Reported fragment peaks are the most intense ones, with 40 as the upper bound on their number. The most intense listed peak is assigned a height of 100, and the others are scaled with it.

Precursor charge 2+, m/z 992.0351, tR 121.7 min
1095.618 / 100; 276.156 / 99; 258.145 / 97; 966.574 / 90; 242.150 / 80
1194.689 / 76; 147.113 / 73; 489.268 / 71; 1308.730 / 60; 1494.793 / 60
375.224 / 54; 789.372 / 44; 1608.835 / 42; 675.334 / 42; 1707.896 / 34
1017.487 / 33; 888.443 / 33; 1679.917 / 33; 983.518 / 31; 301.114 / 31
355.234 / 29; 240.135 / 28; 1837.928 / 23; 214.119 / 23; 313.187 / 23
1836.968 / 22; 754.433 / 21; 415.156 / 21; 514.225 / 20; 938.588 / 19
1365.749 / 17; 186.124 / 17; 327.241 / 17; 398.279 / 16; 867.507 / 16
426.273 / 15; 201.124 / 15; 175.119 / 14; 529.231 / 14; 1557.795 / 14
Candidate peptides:
#1 AGLLAGDRLVEVNGENVEK 0.99
Modified residues: none; Elemental formula: C84H143N25O30; Calculated monoisotopic mass: 1982.0433 Da; Precursor mass error: +6.2 ppm; Share of listed intensity explained: 87%; Protein: Na(+)/H(+) exchange regulatory cofactor NHE-RF1 (NHERF1, O14745); Residues: 51-69; Species: Homo sapiens; Precursor neutral mass: 1982.056 Da; Residues whose order the peaks leave open: A1-L3, G6-L9
Fragment ions:
1095.618 / 100 "b11"; 276.156 / 99 "y2"; 258.145 / 97 "y2-H2O"; 966.574 / 90 "b10"; 242.150 / 80 "b3"
1194.689 / 76 "b12"; 147.113 / 73 "y1"; 489.268 / 71 "y4"; 1308.730 / 60 "b13"; 1494.793 / 60 "b15"
375.224 / 54 "y3"; 789.372 / 44 "y7"; 1608.835 / 42 "b16"; 675.334 / 42 "y6"; 1707.896 / 34 "b17"
1017.487 / 33 "y9"; 888.443 / 33 "y8"; 1679.917 / 33 "a17"; 983.518 / 31 "prec-NH3++"; 301.114 / 31 "int. NGE"
355.234 / 29 "b4"; 240.135 / 28 "unknown"; 1837.928 / 23 "unknown"; 214.119 / 23 "int. VN"; 313.187 / 23 "unknown"
1836.968 / 22 "unknown"; 754.433 / 21 "unknown"; 415.156 / 21 "int. NGEN"; 514.225 / 20 "unknown"; 938.588 / 19 "unknown"
1365.749 / 17 "b14"; 186.124 / 17 "int. VN-CO"; 327.241 / 17 "a4"; 398.279 / 16 "a5"; 867.507 / 16 "b9"
426.273 / 15 "b5"; 201.124 / 15 "unknown"; 175.119 / 14 "unknown"; 529.231 / 14 "unknown"; 1557.795 / 14 "y14"

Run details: Source species: Homo sapiens. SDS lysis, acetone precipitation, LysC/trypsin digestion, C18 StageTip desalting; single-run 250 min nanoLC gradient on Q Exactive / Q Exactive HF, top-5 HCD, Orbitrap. Experimental condition: material: cell line; strain: CAOV3. The sample was digested using trypsin. Fragmentation mode: HCD.